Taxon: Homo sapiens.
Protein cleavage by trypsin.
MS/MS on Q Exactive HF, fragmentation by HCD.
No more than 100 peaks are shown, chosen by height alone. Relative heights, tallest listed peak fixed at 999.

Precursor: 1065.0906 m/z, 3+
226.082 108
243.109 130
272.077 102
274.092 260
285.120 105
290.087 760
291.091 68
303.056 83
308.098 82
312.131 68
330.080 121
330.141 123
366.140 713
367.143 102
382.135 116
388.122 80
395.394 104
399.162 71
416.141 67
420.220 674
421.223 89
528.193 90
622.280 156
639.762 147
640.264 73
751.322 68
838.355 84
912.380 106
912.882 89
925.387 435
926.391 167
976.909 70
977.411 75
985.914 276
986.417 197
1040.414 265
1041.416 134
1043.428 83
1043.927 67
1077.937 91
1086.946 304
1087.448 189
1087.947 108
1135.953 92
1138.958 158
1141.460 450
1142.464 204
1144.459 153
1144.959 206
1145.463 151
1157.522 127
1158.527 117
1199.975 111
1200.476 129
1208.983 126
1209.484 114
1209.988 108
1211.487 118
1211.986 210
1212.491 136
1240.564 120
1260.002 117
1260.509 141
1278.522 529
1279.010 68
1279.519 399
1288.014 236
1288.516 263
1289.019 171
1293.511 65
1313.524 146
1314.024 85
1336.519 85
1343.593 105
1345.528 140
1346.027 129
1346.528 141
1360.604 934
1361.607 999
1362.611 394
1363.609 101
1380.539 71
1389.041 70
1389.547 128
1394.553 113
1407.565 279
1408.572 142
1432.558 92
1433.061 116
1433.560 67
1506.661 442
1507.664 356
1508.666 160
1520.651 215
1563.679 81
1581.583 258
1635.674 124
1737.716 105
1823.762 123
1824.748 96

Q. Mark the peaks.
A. 420.220 = y4, 622.280 = y6 +SD, 751.322 = y7 +E, 838.355 = y8 +S, 925.387 = y9 +S, 1040.414 = y10 +D, 1141.460 = y11 +T, 1278.522 = y12 +H, 639.762 = y12++, 1407.565 = y13 +E, 1520.651 = y14 +L, 1635.674 = y15 +D, 1823.762 = y17 +ST, 912.380 = y17++, 985.914 = y18++ +F, 1043.428 = y19++ +D, 1086.946 = y20++ +S, 1144.459 = y21++ +D, 1208.983 = y22++ +E, 1288.014 = y24++ +GT, 1345.528 = y25++ +D, 1389.041 = y26++ +S, 1432.558 = y27++ +S, 243.109 = b3 +NAG, 330.141 = b4 +S, 976.909 = y18-H2O++, 1077.937 = y20-H2O++, 1135.953 = y21-NH3++, 1199.975 = y22-H2O++, 1336.519 = y25-H2O++, 1380.539 = y26-NH3++, 226.082 = b3-NH3, 312.131 = b4-H2O, 399.162 = b5-H2O, 421.223 = y4 iso1, 640.264 = y12++ iso1, 912.882 = y17++ iso1, 926.391 = y9 iso1, 977.411 = y18-H2O++ iso1, 986.417 = y18++ iso1, 1041.416 = y10 iso1, 1043.927 = y19++ iso1, 1087.448 = y20++ iso1, 1087.947 = y20++ iso2, 1142.464 = y11 iso1, 1144.959 = y21++ iso1, 1145.463 = y21++ iso2, 1200.476 = y22-H2O++ iso1, 1209.484 = y22++ iso1, 1209.988 = y22++ iso2, 1279.519 = y12 iso1, 1288.516 = y24++ iso1, 1289.019 = y24++ iso2, 1346.027 = y25++ iso1, 1346.528 = y25++ iso2, 1389.547 = y26++ iso1, 1408.572 = y13 iso1, 1433.061 = y27++ iso1, 1433.560 = y27++ iso2

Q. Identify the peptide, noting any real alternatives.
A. NAGSSSDGTEDSDFSTDLEHTDSSESDGTSR, 99%

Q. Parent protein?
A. Histone acetyltransferase KAT7 (KAT7, O95251), residues 7 to 37.

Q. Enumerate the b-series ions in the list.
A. b3 and b4.

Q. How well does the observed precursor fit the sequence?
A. m/z calculated: 1065.0859. Resulting error: +4.4 ppm.